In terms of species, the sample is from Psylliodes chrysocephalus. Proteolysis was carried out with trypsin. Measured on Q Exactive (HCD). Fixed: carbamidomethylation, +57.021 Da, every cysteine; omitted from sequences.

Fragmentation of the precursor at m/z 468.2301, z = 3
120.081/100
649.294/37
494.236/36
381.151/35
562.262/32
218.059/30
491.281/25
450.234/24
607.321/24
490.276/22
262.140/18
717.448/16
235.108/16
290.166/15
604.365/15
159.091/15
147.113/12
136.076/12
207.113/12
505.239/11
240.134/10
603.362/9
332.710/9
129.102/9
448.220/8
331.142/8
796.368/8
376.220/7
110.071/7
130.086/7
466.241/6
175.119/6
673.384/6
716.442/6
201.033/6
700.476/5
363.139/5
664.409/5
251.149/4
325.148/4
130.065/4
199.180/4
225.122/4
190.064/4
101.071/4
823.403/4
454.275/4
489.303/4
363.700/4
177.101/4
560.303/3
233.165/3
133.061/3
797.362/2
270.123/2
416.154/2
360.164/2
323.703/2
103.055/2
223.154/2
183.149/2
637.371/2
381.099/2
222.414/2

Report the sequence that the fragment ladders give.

For precursor m/z 468.2301 and charge 3+: neutral mass 1401.668 Da.

Here is the y series, read from the C-terminus and starting from water plus a proton (19.018):
y1 147.113: +128.095 = K
y2 262.140: +115.027 = D
y3 448.220: +186.080 = W
y4 505.239: +57.019 = G
y5 562.262: +57.023 = G
y6 649.294: +87.032 = S
y7 796.368: +147.074 = F
Gap between the last y ion and the whole peptide (MH+): 606.31 = a gap (residues unknown)

b ladder, starting at 1.007 for a proton, read from the N-terminus:
b? 381.151: +380.144 = a gap (residues unknown)
b? 494.236: +113.085 = L/I
b? 607.321: +113.085 = L/I

These steps get as far as [380.144]LLFSGGWDK, leaving the gaps open. L = Leu or Ile.

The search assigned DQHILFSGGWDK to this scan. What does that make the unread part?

Gap 380.144 -> DQH (380.144)
Peptide mass: 1401.668 Da (calculated).

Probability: 0.99
Fragment annotation:
101.071	imm. Q
110.071	imm. H
120.081	imm. F
129.102	y1-H2O
130.086	y1-NH3
147.113	y1
159.091	imm. W
207.113	FS-CO internal
223.154	HI-CO internal
235.108	FS internal
251.149	HI internal
262.140	y2
325.148	y6^2+
363.139	b3-H2O
381.151	b3
416.154	GGWD internal
448.220	y3
466.241	a4
494.236	b4
505.239	y4
562.262	y5
607.321	b5
649.294	y6
796.368	y7
823.403	b7-H2O
Probably co-isolated: GCILPFAR (2+), giving y1 175.119, b2 218.059, b3 331.142, y4 490.276, y5 603.362, y6 716.442